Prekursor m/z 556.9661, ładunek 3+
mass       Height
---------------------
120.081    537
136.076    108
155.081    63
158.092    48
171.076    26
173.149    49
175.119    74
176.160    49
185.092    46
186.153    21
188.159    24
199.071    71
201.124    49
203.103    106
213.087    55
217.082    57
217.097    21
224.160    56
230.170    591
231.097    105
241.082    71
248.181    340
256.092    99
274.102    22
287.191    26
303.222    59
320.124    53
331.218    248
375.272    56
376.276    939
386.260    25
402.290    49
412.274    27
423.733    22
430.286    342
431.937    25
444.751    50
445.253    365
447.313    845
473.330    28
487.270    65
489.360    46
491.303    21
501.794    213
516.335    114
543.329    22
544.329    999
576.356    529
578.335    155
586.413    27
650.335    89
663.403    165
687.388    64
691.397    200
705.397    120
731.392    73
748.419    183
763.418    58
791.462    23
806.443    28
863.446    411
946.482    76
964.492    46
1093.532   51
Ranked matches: {"(+229.16)-TVNFGDTEEAK(+229.16)": "secure"}
Mods: a TMT 6/10/11-plex tag on the N-terminus and a TMT 6/10/11-plex tag on K11
Chemical formula: C67[13C]8H119N15[15N]2O25
Theoretical neutral mass: 1667.8772 Da
Bond coverage: 10 of 10
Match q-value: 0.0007
From protein: Alpha-1-antitrypsin (SERPINA1, P01009)
Taxon: Homo sapiens
Order not shown by the fragments: none
Annotation:
mz,ion
120.081,F immonium
199.071,internal DT-H2O
203.103,internal TE-CO
213.087,internal TE-H2O
217.082,internal DT
224.160,y2 2+
230.170,tag ion
231.097,internal TE
256.092,internal GDT-H2O
274.102,internal GDT
303.222,a1
320.124,internal FGD
331.218,b1
376.276,y1
402.290,a2
412.274,b2-H2O
430.286,b2
447.313,y2
516.335,a3
544.329,b3
576.356,y3
663.403,a4
687.388,y4-H2O
691.397,b4
705.397,y4
731.392,b5-NH3
748.419,b5
806.443,y5
863.446,b6
946.482,b7-H2O
964.492,b7
1093.532,b8

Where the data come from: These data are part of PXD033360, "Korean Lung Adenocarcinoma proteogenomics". Source organism: Homo sapiens. Recorded for this sample: material: lung tissue; clinical group: never-smoker lung adenocarcinoma without EGFR or ALK alteration; extract: tryptic peptides, high-pH reversed-phase fraction, global proteome; fraction: 6. Proteins were subjected to digestion with trypsin. Acquired on Q Exactive with HCD.